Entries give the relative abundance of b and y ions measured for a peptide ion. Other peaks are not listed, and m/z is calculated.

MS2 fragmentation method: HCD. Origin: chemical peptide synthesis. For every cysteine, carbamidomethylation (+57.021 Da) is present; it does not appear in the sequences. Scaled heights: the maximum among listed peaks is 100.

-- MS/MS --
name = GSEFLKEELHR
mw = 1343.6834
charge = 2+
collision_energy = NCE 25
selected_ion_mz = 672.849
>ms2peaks
productMz:145.0608 | rel_int:6 | id:b2+
productMz:175.1190 | rel_int:48 | id:y1+
productMz:274.1034 | rel_int:31 | id:b3+
productMz:312.1779 | rel_int:23 | id:y2+
productMz:406.2247 | rel_int:9 | id:y6++
productMz:421.1718 | rel_int:33 | id:b4+
productMz:425.2619 | rel_int:24 | id:y3+
productMz:462.7667 | rel_int:16 | id:y7++
productMz:534.2559 | rel_int:23 | id:b5+
productMz:536.3009 | rel_int:54 | id:y8++
productMz:554.3045 | rel_int:29 | id:y4+
productMz:600.8222 | rel_int:32 | id:y9++
productMz:644.3383 | rel_int:14 | id:y10++
productMz:662.3508 | rel_int:3 | id:b6+
productMz:683.3471 | rel_int:94 | id:y5+
productMz:791.3934 | rel_int:15 | id:b7+
productMz:811.4421 | rel_int:100 | id:y6+
productMz:920.4360 | rel_int:15 | id:b8+
productMz:924.5261 | rel_int:48 | id:y7+
productMz:1033.5200 | rel_int:10 | id:b9+
productMz:1071.5946 | rel_int:16 | id:y8+
productMz:1170.5790 | rel_int:26 | id:b10+
productMz:1200.6372 | rel_int:2 | id:y9+

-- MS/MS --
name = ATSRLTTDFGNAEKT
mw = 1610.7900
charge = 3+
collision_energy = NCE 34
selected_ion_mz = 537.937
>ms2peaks
productMz:120.0655 | rel_int:20 | id:y1+
productMz:173.0921 | rel_int:38 | id:b2+
productMz:189.1052 | rel_int:2 | id:y3++
productMz:208.6162 | rel_int:1 | id:b4++
productMz:248.1605 | rel_int:69 | id:y2+
productMz:265.1583 | rel_int:2 | id:b5++
productMz:281.6452 | rel_int:1 | id:y5++
productMz:315.6821 | rel_int:4 | id:b6++
productMz:377.2031 | rel_int:21 | id:y3+
productMz:383.6901 | rel_int:6 | id:y7++
productMz:416.2252 | rel_int:23 | id:b4+
productMz:423.7194 | rel_int:4 | id:b8++
productMz:448.2402 | rel_int:25 | id:y4+
productMz:525.7643 | rel_int:2 | id:b10++
productMz:529.3093 | rel_int:16 | id:b5+
productMz:562.2831 | rel_int:20 | id:y5+
productMz:582.7858 | rel_int:2 | id:b11++
productMz:618.3044 | rel_int:4 | id:b12++
productMz:619.3046 | rel_int:72 | id:y6+
productMz:630.3569 | rel_int:26 | id:b6+
productMz:720.3599 | rel_int:16 | id:y13++
productMz:731.4046 | rel_int:15 | id:b7+
productMz:766.3730 | rel_int:25 | id:y7+
productMz:770.8837 | rel_int:8 | id:y14++
productMz:846.4316 | rel_int:100 | id:b8+
productMz:881.4000 | rel_int:13 | id:y8+
productMz:982.4476 | rel_int:5 | id:y9+
productMz:993.5000 | rel_int:7 | id:b9+
productMz:1050.5215 | rel_int:7 | id:b10+
productMz:1164.5643 | rel_int:6 | id:b11+
productMz:1364.6440 | rel_int:1 | id:b13+

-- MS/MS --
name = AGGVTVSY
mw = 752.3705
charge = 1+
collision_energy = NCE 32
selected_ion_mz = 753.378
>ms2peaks
productMz:182.0812 | rel_int:15 | id:y1+
productMz:186.0873 | rel_int:32 | id:b3+
productMz:269.1132 | rel_int:100 | id:y2+
productMz:285.1557 | rel_int:50 | id:b4+
productMz:386.2034 | rel_int:77 | id:b5+
productMz:469.2293 | rel_int:8 | id:y4+
productMz:485.2718 | rel_int:22 | id:b6+
productMz:572.3038 | rel_int:10 | id:b7+

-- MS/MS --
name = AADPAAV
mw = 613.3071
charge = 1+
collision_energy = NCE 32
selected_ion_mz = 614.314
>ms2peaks
productMz:118.0863 | rel_int:2 | id:y1+
productMz:143.0815 | rel_int:5 | id:b2+
productMz:189.1234 | rel_int:2 | id:y2+
productMz:258.1085 | rel_int:4 | id:b3+
productMz:260.1605 | rel_int:6 | id:y3+
productMz:355.1612 | rel_int:41 | id:b4+
productMz:357.2133 | rel_int:3 | id:y4+
productMz:426.1983 | rel_int:100 | id:b5+
productMz:497.2354 | rel_int:92 | id:b6+

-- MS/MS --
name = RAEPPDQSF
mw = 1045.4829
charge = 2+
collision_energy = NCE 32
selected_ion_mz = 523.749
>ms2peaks
productMz:166.0863 | rel_int:66 | id:y1+
productMz:228.1455 | rel_int:9 | id:b2+
productMz:253.1183 | rel_int:42 | id:y2+
productMz:276.1505 | rel_int:5 | id:b5++
productMz:333.6639 | rel_int:5 | id:b6++
productMz:357.1881 | rel_int:91 | id:b3+
productMz:441.2092 | rel_int:10 | id:b8++
productMz:454.2408 | rel_int:51 | id:b4+
productMz:666.3206 | rel_int:100 | id:b6+
productMz:690.3093 | rel_int:21 | id:y6+
productMz:794.3792 | rel_int:57 | id:b7+
productMz:881.4112 | rel_int:20 | id:b8+

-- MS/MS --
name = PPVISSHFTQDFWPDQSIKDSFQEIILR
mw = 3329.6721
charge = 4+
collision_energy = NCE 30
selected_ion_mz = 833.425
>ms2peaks
productMz:175.1190 | rel_int:10 | id:y1+
productMz:294.1812 | rel_int:5 | id:b3+
productMz:359.6978 | rel_int:20 | id:b7++
productMz:401.2871 | rel_int:5 | id:y3+
productMz:407.2653 | rel_int:3 | id:b4+
productMz:433.2320 | rel_int:6 | id:b8++
productMz:483.7558 | rel_int:14 | id:b9++
productMz:514.3712 | rel_int:6 | id:y4+
productMz:547.7851 | rel_int:3 | id:b10++
productMz:581.3293 | rel_int:5 | id:b6+
productMz:596.9879 | rel_int:3 | id:y15+++
productMz:605.2986 | rel_int:80 | id:b11++
productMz:624.8510 | rel_int:13 | id:y10++
productMz:643.4138 | rel_int:6 | id:y5+
productMz:678.8328 | rel_int:23 | id:b12++
productMz:718.3882 | rel_int:22 | id:b7+
productMz:724.9090 | rel_int:3 | id:y12++
productMz:771.4723 | rel_int:6 | id:y6+
productMz:771.8724 | rel_int:16 | id:b13++
productMz:788.9383 | rel_int:14 | id:y13++
productMz:846.4518 | rel_int:9 | id:y14++
productMz:865.4567 | rel_int:3 | id:b8+
productMz:894.9781 | rel_int:100 | id:y15++
productMz:988.0178 | rel_int:26 | id:y16++
productMz:1005.5728 | rel_int:17 | id:y8+
productMz:1013.1733 | rel_int:5 | id:y25+++
productMz:1061.5520 | rel_int:12 | id:y17++
productMz:1078.5470 | rel_int:14 | id:y27+++
productMz:1119.0656 | rel_int:15 | id:y18++
productMz:1120.5997 | rel_int:31 | id:y9+
productMz:1183.0947 | rel_int:5 | id:y19++
productMz:1233.6187 | rel_int:12 | id:y20++
productMz:1248.6947 | rel_int:19 | id:y10+
productMz:1356.6583 | rel_int:5 | id:b12+

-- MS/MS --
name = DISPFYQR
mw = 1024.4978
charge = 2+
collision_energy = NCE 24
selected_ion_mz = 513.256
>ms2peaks
productMz:175.1190 | rel_int:2 | id:y1+
productMz:229.1183 | rel_int:45 | id:b2+
productMz:303.1775 | rel_int:3 | id:y2+
productMz:307.1583 | rel_int:3 | id:y4++
productMz:316.1503 | rel_int:24 | id:b3+
productMz:355.6847 | rel_int:58 | id:y5++
productMz:399.2007 | rel_int:70 | id:y6++
productMz:466.2408 | rel_int:8 | id:y3+
productMz:613.3093 | rel_int:12 | id:y4+
productMz:710.3621 | rel_int:87 | id:y5+
productMz:797.3940 | rel_int:100 | id:y6+

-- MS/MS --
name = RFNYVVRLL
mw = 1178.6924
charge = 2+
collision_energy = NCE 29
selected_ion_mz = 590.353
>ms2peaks
productMz:132.1019 | rel_int:10 | id:y1+
productMz:245.1860 | rel_int:18 | id:y2+
productMz:291.1452 | rel_int:3 | id:b4++
productMz:304.1768 | rel_int:4 | id:b2+
productMz:340.6794 | rel_int:6 | id:b5++
productMz:390.2136 | rel_int:9 | id:b6++
productMz:401.2871 | rel_int:5 | id:y3+
productMz:418.2197 | rel_int:8 | id:b3+
productMz:468.2641 | rel_int:100 | id:b7++
productMz:500.3555 | rel_int:6 | id:y4+
productMz:524.8062 | rel_int:28 | id:b8++
productMz:599.4239 | rel_int:7 | id:y5+
productMz:680.3515 | rel_int:41 | id:b5+
productMz:762.4872 | rel_int:8 | id:y6+
productMz:779.4199 | rel_int:23 | id:b6+
productMz:876.5302 | rel_int:14 | id:y7+
productMz:1023.5986 | rel_int:25 | id:y8+

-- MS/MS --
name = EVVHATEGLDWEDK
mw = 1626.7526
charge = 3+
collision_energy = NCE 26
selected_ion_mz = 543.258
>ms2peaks
productMz:147.1128 | rel_int:4 | id:y1+
productMz:229.1183 | rel_int:5 | id:b2+
productMz:262.1397 | rel_int:13 | id:y2+
productMz:289.1345 | rel_int:4 | id:y4++
productMz:346.6479 | rel_int:12 | id:y5++
productMz:391.1823 | rel_int:14 | id:y3+
productMz:403.1900 | rel_int:11 | id:y6++
productMz:412.2009 | rel_int:2 | id:b8++
productMz:431.7007 | rel_int:2 | id:y7++
productMz:465.2456 | rel_int:1 | id:b4+
productMz:496.2220 | rel_int:2 | id:y8++
productMz:536.2827 | rel_int:3 | id:b5+
productMz:577.2617 | rel_int:40 | id:y4+
productMz:637.3304 | rel_int:2 | id:b6+
productMz:650.7938 | rel_int:4 | id:y11++
productMz:692.2886 | rel_int:100 | id:y5+
productMz:700.3281 | rel_int:12 | id:y12++
productMz:749.8622 | rel_int:1 | id:y13++
productMz:766.3730 | rel_int:3 | id:b7+
productMz:805.3727 | rel_int:72 | id:y6+
productMz:823.3945 | rel_int:15 | id:b8+
productMz:862.3941 | rel_int:24 | id:y7+
productMz:936.4785 | rel_int:1 | id:b9+
productMz:991.4367 | rel_int:4 | id:y8+
productMz:1051.5055 | rel_int:2 | id:b10+
productMz:1163.5215 | rel_int:3 | id:y10+

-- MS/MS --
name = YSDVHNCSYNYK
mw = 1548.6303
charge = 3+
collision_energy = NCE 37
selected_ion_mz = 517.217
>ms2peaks
productMz:147.1128 | rel_int:77 | id:y1+
productMz:251.1026 | rel_int:17 | id:b2+
productMz:310.1761 | rel_int:74 | id:y2+
productMz:366.1296 | rel_int:7 | id:b3+
productMz:424.2191 | rel_int:38 | id:y3+
productMz:543.2271 | rel_int:100 | id:y8++
productMz:587.2824 | rel_int:26 | id:y4+
productMz:592.7613 | rel_int:18 | id:y9++
productMz:602.2569 | rel_int:4 | id:b5+
productMz:650.2748 | rel_int:14 | id:y10++
productMz:674.3144 | rel_int:27 | id:y5+
productMz:693.7908 | rel_int:27 | id:y11++
productMz:834.3451 | rel_int:34 | id:y6+
productMz:876.3305 | rel_int:10 | id:b7+
productMz:948.3880 | rel_int:78 | id:y7+
productMz:963.3625 | rel_int:10 | id:b8+
productMz:1085.4469 | rel_int:24 | id:y8+

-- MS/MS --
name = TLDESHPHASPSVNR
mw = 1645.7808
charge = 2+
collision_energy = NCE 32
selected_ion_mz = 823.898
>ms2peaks
productMz:175.1190 | rel_int:4 | id:y1+
productMz:215.1390 | rel_int:5 | id:b2+
productMz:482.7516 | rel_int:8 | id:y9++
productMz:551.2811 | rel_int:7 | id:y10++
productMz:572.3151 | rel_int:12 | id:y5+
productMz:594.7971 | rel_int:9 | id:y11++
productMz:659.3471 | rel_int:21 | id:y6+
productMz:683.2995 | rel_int:21 | id:b6+
productMz:716.8318 | rel_int:9 | id:y13++
productMz:730.3842 | rel_int:15 | id:y7+
productMz:867.4431 | rel_int:11 | id:y8+
productMz:917.4112 | rel_int:5 | id:b8+
productMz:964.4959 | rel_int:100 | id:y9+
productMz:1075.4803 | rel_int:6 | id:b10+

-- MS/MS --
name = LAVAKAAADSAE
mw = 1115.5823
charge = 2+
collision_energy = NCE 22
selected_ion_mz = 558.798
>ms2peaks
productMz:148.0604 | rel_int:100 | id:y1+
productMz:185.1284 | rel_int:68 | id:b2+
productMz:219.0975 | rel_int:48 | id:y2+
productMz:284.1969 | rel_int:28 | id:b3+
productMz:306.1296 | rel_int:20 | id:y3+
productMz:355.2340 | rel_int:16 | id:b4+
productMz:421.1565 | rel_int:22 | id:y4+
productMz:449.7533 | rel_int:33 | id:b10++
productMz:466.7378 | rel_int:25 | id:y10++
productMz:485.2718 | rel_int:44 | id:b11++
productMz:492.1936 | rel_int:28 | id:y5+
productMz:554.3661 | rel_int:13 | id:b6+
productMz:563.2308 | rel_int:11 | id:y6+
productMz:625.4032 | rel_int:50 | id:b7+
productMz:696.4403 | rel_int:23 | id:b8+
productMz:762.3629 | rel_int:22 | id:y8+
productMz:811.4672 | rel_int:26 | id:b9+
productMz:833.4000 | rel_int:44 | id:y9+
productMz:898.4993 | rel_int:45 | id:b10+
productMz:932.4683 | rel_int:67 | id:y10+
productMz:969.5364 | rel_int:77 | id:b11+

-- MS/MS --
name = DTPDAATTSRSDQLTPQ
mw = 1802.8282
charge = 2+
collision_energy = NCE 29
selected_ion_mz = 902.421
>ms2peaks
productMz:147.0764 | rel_int:10 | id:y1+
productMz:217.0819 | rel_int:1 | id:b2+
productMz:244.1292 | rel_int:100 | id:y2+
productMz:345.1768 | rel_int:10 | id:y3+
productMz:500.1987 | rel_int:2 | id:b5+
productMz:571.2358 | rel_int:1 | id:b6+
productMz:730.3366 | rel_int:1 | id:b14++
productMz:780.8605 | rel_int:1 | id:b15++
productMz:1031.5116 | rel_int:2 | id:y9+
productMz:1132.5593 | rel_int:4 | id:y10+
productMz:1218.5233 | rel_int:3 | id:b12+
productMz:1233.6069 | rel_int:4 | id:y11+
productMz:1304.6440 | rel_int:3 | id:y12+
productMz:1346.5819 | rel_int:3 | id:b13+
productMz:1459.6659 | rel_int:6 | id:b14+
productMz:1560.7136 | rel_int:26 | id:b15+